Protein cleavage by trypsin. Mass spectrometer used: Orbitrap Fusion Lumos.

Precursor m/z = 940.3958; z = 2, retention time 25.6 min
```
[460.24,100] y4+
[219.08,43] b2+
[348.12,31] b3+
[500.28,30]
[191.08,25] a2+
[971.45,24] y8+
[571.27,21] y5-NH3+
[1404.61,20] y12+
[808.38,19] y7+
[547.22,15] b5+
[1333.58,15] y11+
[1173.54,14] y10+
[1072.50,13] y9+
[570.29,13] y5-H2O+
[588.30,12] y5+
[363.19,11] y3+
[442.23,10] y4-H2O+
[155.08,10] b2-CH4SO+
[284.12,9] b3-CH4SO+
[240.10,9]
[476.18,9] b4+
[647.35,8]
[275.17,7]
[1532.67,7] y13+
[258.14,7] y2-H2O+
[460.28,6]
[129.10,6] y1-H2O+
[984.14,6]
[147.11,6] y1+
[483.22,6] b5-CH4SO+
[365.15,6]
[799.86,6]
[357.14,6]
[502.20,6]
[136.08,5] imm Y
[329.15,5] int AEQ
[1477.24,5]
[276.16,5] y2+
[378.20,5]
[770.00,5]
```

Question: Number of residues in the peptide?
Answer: The peptide has 16 residues.

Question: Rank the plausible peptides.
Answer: M(ox)AEQAC(cam)TTYGYQPSEK, high, 99%

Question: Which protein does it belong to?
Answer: Formate acetyltransferase (pflB, A0A2G8I7X0), residues 114 to 129; the same sequence is also encoded elsewhere (other genes: 2).

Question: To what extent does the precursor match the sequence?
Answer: m/z calculated: 940.3955. Resulting error: +0.3 ppm.

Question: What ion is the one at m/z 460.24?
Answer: The peak at m/z 460.24 comes from y4+, that is, the last 4 residues (PSEK), charge 1+.